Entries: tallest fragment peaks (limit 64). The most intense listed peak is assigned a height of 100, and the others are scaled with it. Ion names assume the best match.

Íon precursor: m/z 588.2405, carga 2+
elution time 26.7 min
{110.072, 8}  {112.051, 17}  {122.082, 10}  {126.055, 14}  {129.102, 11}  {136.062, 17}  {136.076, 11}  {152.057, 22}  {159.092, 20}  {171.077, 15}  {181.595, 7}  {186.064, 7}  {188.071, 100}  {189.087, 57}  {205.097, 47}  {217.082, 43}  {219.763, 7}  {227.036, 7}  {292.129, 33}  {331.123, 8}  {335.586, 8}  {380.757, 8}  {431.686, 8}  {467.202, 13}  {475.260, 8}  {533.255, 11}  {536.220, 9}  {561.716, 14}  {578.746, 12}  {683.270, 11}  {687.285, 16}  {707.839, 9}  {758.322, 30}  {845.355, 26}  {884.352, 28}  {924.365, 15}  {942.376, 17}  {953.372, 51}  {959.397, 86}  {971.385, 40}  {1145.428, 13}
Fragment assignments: y1 = 205.097; y2 = 292.129; y6 = 687.285; y7 = 758.322; y8 = 845.355; y9 = 959.397; b2 = 217.082; b3 = 331.123; b7 = 683.270; b9 = 884.352; b10 = 971.385; y9-NH3 = 942.376; b10-H2O = 953.372; a2 = 189.087; imm. H = 110.072; imm. W = 159.092
Assignment: SENSAGHNSSW 99%
Chemical formula: C47H66N16O20 | Theoretical neutral mass: 1174.4639 Da | Share of listed intensity explained: 58% | Cleavages seen: 7 of 10 | Species: Homo sapiens

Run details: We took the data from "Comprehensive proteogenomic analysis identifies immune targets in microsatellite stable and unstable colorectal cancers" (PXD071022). The biological material was derived from Homo sapiens. Take into account that no protease digestion was applied to these peptides. The mass spectrometer used for acquisition was Orbitrap Ascend.